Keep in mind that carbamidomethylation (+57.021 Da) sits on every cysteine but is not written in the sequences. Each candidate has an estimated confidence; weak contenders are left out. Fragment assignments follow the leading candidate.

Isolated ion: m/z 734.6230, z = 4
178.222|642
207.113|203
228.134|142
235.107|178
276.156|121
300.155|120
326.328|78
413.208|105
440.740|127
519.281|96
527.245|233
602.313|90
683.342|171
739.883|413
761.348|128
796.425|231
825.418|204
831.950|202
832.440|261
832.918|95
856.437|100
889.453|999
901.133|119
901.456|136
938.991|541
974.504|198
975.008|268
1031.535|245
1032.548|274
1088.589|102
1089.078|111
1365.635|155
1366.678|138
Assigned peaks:
* 207.113 = a2
* 228.134 = int. LN
* 235.107 = b2
* 276.156 = y2
* 300.155 = int. DAL
* 519.281 = y4
* 527.245 = int. PTEAQ
* 683.342 = y11 2+
* 739.883 = y12 2+
* 761.348 = b7
* 796.425 = y13 2+
* 831.950 = y14 2+
* 832.440 = y6
* 856.437 = b8-H2O
* 889.453 = y15 2+
* 901.133 = y24 3+
* 938.991 = y16 2+
* 974.504 = y17 2+
* 975.008 = y17 2+ iso1
* 1031.535 = y18 2+
Matches:
1) YAPTEAQLNAVDALIDSMSLAK(gg)KDEK, 75%
2) YAPTEAQLNAVDALIDSMSLAKK(gg)DEK, 20%
3) YAPTEAQLNAVDALIDSMSLAKKDEK(gg), 5%
Too few site-determining ions to place the modification firmly.

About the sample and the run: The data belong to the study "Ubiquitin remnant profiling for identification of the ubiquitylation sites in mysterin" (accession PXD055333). Organism of origin: Homo sapiens. enzyme=trypsin. MS2 spectra: HCD, acquired on Orbitrap Fusion Lumos.